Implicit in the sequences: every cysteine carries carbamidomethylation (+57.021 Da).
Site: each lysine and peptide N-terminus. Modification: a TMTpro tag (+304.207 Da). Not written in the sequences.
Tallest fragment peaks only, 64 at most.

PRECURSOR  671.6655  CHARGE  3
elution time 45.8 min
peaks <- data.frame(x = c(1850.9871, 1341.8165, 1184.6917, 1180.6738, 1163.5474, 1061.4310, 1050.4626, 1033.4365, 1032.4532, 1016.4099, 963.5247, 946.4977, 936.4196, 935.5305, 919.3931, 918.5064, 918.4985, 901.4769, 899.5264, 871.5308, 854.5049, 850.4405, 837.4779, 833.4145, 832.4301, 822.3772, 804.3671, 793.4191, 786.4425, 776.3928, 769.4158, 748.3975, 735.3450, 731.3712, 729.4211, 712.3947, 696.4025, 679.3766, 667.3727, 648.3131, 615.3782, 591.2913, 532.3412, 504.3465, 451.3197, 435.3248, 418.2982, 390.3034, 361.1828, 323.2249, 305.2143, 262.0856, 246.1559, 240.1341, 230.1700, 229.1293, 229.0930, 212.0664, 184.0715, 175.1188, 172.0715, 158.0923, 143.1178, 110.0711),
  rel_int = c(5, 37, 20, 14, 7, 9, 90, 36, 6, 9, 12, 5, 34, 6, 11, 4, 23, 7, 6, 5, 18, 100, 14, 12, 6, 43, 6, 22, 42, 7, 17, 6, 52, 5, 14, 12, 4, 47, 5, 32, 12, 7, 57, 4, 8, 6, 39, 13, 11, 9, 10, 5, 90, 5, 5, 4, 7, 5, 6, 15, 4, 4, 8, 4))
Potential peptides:
#1 INM[Oxidation]NGINNSSGMVDAR 0.99
Chemical formula: C74[13C]7H138N24[15N]2O29S2; Explained intensity: 77%; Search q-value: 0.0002; From protein: Ubiquitin-conjugating enzyme E2 variant 2 (Ube2v2, Q7M767); Position in protein: 86-101; Observed mass: 2011.975 Da; Order not shown by the fragments: M12-V13
Marked peaks: 850.4405 (b5), 246.1559 (y2), 1050.4626 (y10), 532.3412 (b2), 735.3450 (y7), 679.3766 (b3), 822.3772 (y8), 786.4425 (b5-64), 418.2982 (b1), 1033.4365 (y10-17), 936.4196 (y9), 648.3131 (y6), 793.4191 (b4), 175.1188 (y1), 729.4211 (b4-64), 390.3034 (a1), 833.4145 (b5-17), 615.3782 (b3-64), 963.5247 (b6), 919.3931 (y9-17), 361.1828 (y3), 305.2143 (cleaved tag), 776.3928 (b4-17), 229.0930 (internal-NN), 1163.5474 (y11), 591.2913 (y5), 899.5264 (b6-64), 935.5305 (a6), 1032.4532 (y10-18), 832.4301 (b5-18), 804.3671 (y8-18), 262.0856 (internal-NM[Oxidation]), 946.4977 (b6-17), 158.0923 (y1-17), 229.1293 (y2-17), 172.0715 (internal-NG), 504.3465 (a2)

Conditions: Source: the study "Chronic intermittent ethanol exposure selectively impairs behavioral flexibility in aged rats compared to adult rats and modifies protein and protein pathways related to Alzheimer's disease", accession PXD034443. Sample source (organism): Rattus norvegicus. Sample details: material: hippocampus; time: aged (70 weeks old at start); tmt mix: ethanol gavage and water gavage rats; fraction: 22. The proteins were cleaved with trypsin. The mass spectrometer was Q Exactive HF.